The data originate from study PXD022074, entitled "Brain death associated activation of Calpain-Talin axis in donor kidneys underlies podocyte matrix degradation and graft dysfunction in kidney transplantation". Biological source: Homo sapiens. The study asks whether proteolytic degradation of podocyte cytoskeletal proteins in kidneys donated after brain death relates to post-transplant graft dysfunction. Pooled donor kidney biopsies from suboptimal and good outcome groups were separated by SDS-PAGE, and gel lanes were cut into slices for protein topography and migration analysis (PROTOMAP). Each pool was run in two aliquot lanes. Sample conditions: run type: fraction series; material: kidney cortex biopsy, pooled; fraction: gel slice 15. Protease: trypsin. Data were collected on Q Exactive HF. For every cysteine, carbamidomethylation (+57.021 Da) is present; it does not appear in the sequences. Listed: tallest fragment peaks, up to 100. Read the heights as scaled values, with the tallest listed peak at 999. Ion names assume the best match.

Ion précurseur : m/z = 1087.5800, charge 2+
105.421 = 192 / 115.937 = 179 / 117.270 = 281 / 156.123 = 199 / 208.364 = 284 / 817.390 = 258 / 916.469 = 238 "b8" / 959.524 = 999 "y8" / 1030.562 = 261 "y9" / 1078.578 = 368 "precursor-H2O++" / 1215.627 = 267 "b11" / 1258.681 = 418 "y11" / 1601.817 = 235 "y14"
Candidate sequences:
  KPFSIEDVEVAPPKAYEVR: 0.60
Observed mass: 2173.145 Da